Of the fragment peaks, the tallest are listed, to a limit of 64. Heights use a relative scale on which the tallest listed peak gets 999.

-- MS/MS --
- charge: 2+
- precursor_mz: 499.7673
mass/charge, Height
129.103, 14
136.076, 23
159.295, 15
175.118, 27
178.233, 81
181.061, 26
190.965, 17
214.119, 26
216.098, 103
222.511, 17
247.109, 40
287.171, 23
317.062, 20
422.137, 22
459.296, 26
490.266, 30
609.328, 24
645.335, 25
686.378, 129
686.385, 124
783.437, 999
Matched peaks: 175.118 y1+ +R, 490.266 y4+ +VTD, 686.385 y6+ +PV, 783.437 y7+ +P, 216.098 b2+ +SQ, 609.328 internal PPVVTD
Putative peptide: SQPPVVTDR, confident
Precursor mass error: +0.8 ppm
Bond coverage: 4 of 8
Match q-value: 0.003
Precursor neutral mass: 997.520 Da
Residues whose order the peaks leave open: S1-Q2, P4-V5, V6-D8

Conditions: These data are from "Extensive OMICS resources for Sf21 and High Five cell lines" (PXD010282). The study's record names Spodoptera frugiperda and Trichoplusia ni. Experimental condition: strain: High Five; material: cells; extract: tryptic peptides, high pH reversed-phase prefractionated; method: MaxQuant Andromeda peak list, HCD FTMS. Digestion enzyme: trypsin. Processing: isotope clusters collapsed and converted to charge 1; other peaks left as measured.